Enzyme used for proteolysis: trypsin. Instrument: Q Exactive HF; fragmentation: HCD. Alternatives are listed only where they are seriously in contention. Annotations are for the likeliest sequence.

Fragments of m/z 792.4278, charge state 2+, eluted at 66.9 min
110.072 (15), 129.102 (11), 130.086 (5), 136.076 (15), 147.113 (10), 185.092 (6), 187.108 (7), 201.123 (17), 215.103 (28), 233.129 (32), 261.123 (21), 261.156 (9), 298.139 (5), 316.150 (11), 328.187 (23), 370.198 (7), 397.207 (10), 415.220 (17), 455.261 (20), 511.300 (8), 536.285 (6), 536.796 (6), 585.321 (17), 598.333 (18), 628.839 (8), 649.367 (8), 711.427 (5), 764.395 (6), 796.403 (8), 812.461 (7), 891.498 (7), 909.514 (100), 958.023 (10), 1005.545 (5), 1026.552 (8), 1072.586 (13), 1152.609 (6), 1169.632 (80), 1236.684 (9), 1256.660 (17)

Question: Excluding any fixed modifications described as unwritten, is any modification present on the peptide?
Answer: No reportable modification.

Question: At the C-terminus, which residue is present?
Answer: Lysine, i.e. K.

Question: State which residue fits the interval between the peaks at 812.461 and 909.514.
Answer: Delta = 97.053; match: proline (P) (residue mass 97.053).

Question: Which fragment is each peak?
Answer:
m/z 147.113: y1
m/z 261.156: y2
m/z 511.300: y4
m/z 598.333: y5
m/z 812.461: y7
m/z 909.514: y8
m/z 455.261: y8++
m/z 1072.586: y9
m/z 536.796: y9++
m/z 1169.632: y10
m/z 585.321: y10++
m/z 1256.660: y11
m/z 628.839: y11++
m/z 215.103: b2
m/z 328.187: b3
m/z 415.220: b4
m/z 129.102: y1-H2O
m/z 130.086: y1-NH3
m/z 891.498: y8-H2O
m/z 1152.609: y10-NH3
m/z 397.207: b4-H2O
m/z 187.108: a2
m/z 185.092: internal SP
m/z 201.123: internal LS
m/z 233.129: internal PY-CO
m/z 261.123: internal PY
m/z 298.139: internal DLS-H2O
m/z 316.150: internal DLS
m/z 536.285: internal PTISH
m/z 649.367: internal PTISHI
m/z 110.072: H immonium
m/z 136.076: Y immonium

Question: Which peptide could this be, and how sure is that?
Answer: {"VDLSPYPTISHINK": 0.99}

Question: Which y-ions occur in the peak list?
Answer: y1, y2, y4, y5, y7, y8, y9, y10 and y11.